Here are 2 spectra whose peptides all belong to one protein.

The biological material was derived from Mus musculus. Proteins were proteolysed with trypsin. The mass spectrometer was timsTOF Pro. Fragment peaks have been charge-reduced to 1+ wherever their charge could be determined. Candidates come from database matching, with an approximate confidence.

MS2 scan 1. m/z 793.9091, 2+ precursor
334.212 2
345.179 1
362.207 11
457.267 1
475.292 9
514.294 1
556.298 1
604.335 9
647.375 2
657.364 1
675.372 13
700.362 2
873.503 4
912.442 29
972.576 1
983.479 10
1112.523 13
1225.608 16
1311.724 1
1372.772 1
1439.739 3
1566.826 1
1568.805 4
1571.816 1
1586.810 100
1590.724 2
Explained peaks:
m/z 514.29: y4
m/z 700.36: y6 +AD
m/z 912.44: y8 +PD
m/z 983.48: y9 +A
m/z 1112.52: y10 +E
m/z 1225.61: y11 +L
m/z 1439.74: y12 +K(+86.04)
m/z 362.21: b2 +FK(+86.04)
m/z 475.29: b3 +L
m/z 604.34: b4 +E
m/z 675.37: b5 +A
m/z 345.18: b2-NH3
m/z 657.36: b5-H2O
m/z 334.21: a2
m/z 647.38: a5
m/z 1586.81: precursor
m/z 457.27: int. K(+86.04)LE
Peptide matches:
* FK(+86.04)LEAPDADELPR 90%

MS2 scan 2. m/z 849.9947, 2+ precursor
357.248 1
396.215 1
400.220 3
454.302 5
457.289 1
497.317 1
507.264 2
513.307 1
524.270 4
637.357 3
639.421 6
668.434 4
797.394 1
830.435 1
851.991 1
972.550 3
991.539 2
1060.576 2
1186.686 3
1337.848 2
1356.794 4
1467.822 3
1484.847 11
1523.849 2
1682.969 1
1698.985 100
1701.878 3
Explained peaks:
m/z 357.25: y3 +PLK
m/z 639.42: y6 +PGK
m/z 972.55: y9 +DFA
m/z 1186.69: y10 +K(+86.04)
m/z 1356.79: y12 +GL
m/z 1484.85: y13 +Q
m/z 400.22: b4
m/z 513.31: b5 +L
m/z 1060.58: b9
m/z 1467.82: y13-NH3
m/z 1698.99: precursor
Peptide matches:
* TIQGLK(+86.04)DFAPGKPLK 90%

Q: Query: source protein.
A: Aconitate hydratase, mitochondrial (Aco2, Q99KI0).

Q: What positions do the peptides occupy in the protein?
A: FKLEAPDADELPR (522-534), TIQGLKDFAPGKPLK (725-739).

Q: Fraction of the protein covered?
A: Coverage = 28/780 residues = 4%.